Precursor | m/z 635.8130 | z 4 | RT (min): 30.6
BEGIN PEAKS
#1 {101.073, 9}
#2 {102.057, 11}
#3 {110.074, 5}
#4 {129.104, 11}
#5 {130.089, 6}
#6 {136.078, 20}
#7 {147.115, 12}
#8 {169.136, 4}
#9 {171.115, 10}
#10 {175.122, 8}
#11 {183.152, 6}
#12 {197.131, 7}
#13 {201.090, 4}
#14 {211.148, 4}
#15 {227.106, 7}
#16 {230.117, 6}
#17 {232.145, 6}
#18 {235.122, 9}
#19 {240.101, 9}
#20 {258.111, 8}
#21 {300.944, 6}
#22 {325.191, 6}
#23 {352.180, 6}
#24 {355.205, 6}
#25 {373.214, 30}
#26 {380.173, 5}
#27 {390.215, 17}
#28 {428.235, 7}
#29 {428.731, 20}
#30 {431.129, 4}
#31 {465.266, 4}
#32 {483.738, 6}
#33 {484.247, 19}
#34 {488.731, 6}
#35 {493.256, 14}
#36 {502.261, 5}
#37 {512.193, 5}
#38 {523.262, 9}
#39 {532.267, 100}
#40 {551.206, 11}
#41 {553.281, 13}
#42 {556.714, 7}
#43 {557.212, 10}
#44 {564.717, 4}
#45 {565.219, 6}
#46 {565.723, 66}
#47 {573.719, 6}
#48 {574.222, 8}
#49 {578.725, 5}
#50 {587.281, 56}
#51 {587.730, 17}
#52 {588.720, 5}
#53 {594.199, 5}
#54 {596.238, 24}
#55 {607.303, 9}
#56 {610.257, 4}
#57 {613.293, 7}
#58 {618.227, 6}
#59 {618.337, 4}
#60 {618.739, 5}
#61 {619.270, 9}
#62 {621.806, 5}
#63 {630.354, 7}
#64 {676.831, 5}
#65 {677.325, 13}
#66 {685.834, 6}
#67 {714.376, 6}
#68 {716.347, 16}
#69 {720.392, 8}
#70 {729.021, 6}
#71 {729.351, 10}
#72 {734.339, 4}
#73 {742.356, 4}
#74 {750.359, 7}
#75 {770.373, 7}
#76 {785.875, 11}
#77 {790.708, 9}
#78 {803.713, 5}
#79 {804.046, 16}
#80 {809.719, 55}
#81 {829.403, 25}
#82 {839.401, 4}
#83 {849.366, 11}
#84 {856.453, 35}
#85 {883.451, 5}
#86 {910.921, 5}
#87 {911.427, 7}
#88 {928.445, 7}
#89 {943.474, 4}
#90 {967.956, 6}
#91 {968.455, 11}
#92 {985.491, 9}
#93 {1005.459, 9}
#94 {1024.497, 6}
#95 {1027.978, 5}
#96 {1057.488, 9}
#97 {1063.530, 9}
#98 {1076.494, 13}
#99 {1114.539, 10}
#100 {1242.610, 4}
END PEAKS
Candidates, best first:
1. IGGQHLNYSAEQQEEPEKEPEK - 0.99
Mods: none
Elemental formula: C108H166N30O41
Calculated mass: 2539.1827 Da
Cleavages seen: 18 of 21
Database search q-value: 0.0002
Precursor neutral mass: 2539.223 Da
Matched peaks: 101.073 -> imm(Q), 102.057 -> imm(E), 110.074 -> imm(H), 129.104 -> y1-H2O, 130.089 -> y1-NH3, 136.078 -> imm(Y), 147.115 -> y1, 171.115 -> b2, 352.180 -> b7-NH3 2+, 355.205 -> y3-H2O, 373.214 -> y3, 380.173 -> int. GGQH, 428.731 -> y7 2+, 465.266 -> a5, 484.247 -> y4-H2O, 493.256 -> b5, 502.261 -> y4, 613.293 -> y10-NH3 2+, 621.806 -> y10 2+, 630.354 -> y5, 676.831 -> y11-H2O 2+, 677.325 -> y11-NH3 2+, 685.834 -> y11 2+, 720.392 -> b7, 729.021 -> y18 3+, 729.351 -> y18 3+ iso1, 750.359 -> y12 2+, 785.875 -> y13 2+, 790.708 -> y20 3+, 809.719 -> y21 3+, 829.403 -> y14 2+, 856.453 -> y7, 883.451 -> b8, 910.921 -> y15 2+, 911.427 -> y15 2+ iso1, 967.956 -> y16 2+, 968.455 -> y16 2+ iso1, 985.491 -> y8, 1024.497 -> b10-NH3, 1114.539 -> y9, 1242.610 -> y10

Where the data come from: Sample details: material: bacterial cells; medium: meat simulation medium; time: exponential growth phase. The digestion used trypsin. Spectra were acquired by HCD fragmentation; the instrument was Q Exactive HF-X.